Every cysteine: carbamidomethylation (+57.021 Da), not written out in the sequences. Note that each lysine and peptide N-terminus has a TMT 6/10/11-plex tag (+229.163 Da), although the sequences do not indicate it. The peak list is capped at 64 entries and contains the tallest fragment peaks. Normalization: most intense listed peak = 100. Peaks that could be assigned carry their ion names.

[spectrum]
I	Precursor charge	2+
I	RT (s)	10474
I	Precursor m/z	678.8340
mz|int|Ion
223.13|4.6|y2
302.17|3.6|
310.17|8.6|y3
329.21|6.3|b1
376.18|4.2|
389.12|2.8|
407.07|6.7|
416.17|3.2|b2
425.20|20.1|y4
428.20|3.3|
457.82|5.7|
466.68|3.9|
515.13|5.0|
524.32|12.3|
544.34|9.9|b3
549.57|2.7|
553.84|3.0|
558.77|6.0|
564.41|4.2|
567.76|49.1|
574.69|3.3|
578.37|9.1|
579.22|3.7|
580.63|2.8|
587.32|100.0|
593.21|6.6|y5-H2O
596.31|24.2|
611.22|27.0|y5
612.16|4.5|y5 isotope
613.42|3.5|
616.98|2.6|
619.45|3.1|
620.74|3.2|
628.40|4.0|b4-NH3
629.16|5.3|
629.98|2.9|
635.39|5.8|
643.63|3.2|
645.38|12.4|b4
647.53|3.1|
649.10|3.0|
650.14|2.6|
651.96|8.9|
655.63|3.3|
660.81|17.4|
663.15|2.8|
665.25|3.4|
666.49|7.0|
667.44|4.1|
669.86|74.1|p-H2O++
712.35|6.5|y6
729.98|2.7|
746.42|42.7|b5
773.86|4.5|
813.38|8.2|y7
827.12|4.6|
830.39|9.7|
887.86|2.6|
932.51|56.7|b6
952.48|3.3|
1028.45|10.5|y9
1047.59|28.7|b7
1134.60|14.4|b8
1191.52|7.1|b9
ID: VSQTTWDSGF
Confidence in the match: high
Modified residues: only the fixed ones
Calculated mass: 1355.6560 Da
Error: -1.9 ppm
Share of listed intensity explained: 49%
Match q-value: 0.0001
From protein: Coronin-1A (Coro1a, Q91ZN1)
Termini: one end was not made by the enzyme
Residues whose order the peaks leave open: none

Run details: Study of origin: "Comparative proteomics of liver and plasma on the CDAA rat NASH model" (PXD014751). The sample derives from Rattus norvegicus. Sample conditions: strain: Han Wistar (RjHan:WI); time: 12 weeks on diet; diet: CDAA and CSAA animals mixed in one TMT plex. Digestion enzyme: trypsin. The peptide ions were fragmented by CID; the mass spectrometer was Orbitrap Fusion Lumos. Expect fragment mass errors of up to 0.5 m/z.